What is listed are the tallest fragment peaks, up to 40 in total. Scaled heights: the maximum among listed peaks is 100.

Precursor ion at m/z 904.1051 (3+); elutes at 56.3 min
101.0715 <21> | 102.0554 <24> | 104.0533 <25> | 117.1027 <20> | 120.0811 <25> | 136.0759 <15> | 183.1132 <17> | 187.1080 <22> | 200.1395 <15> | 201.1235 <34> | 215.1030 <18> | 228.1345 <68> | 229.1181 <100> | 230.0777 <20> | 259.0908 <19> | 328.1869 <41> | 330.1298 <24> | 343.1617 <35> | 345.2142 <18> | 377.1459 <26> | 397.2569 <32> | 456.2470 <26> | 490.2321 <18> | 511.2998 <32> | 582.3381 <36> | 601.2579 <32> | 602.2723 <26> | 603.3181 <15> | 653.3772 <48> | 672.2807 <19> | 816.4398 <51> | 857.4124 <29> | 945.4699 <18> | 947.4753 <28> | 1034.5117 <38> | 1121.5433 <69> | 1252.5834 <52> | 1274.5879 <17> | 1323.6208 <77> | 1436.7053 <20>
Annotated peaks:
m/z 229.12: b2
m/z 1323.62: y12
m/z 1121.54: y10
m/z 228.13: internal VQ
m/z 1252.58: y11
m/z 816.44: y7
m/z 653.38: y6
m/z 328.19: b3
m/z 1034.51: y9
m/z 582.34: y5
m/z 343.16: internal DVQ
m/z 201.12: a2
m/z 397.26: y3
m/z 511.30: y4
m/z 947.48: y8
m/z 377.15: internal FDN
m/z 456.25: b4
m/z 104.05: immonium M
m/z 120.08: immonium F
m/z 102.06: immonium E
m/z 330.13: internal EEA
m/z 187.11: internal DV-CO
m/z 101.07: immonium Q
m/z 1436.71: y13
m/z 230.08: internal DN
m/z 259.09: internal EE
m/z 215.10: internal DV
m/z 945.47: b8
m/z 490.23: internal DVQF
m/z 1274.59: b11
m/z 603.32: b5
m/z 200.14: internal VQ-CO
m/z 136.08: immonium Y
Proposed sequence: LDVQFDNIEEAIAMSSMYAANHLK [very high, 99%]
Precursor mass error: +5.8 ppm | Explained intensity: 87% | Bonds covered: 16 of 23 | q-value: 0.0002 | Neutral mass: 2709.293 Da

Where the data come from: Protein cleavage by trypsin. Recorded on Q Exactive.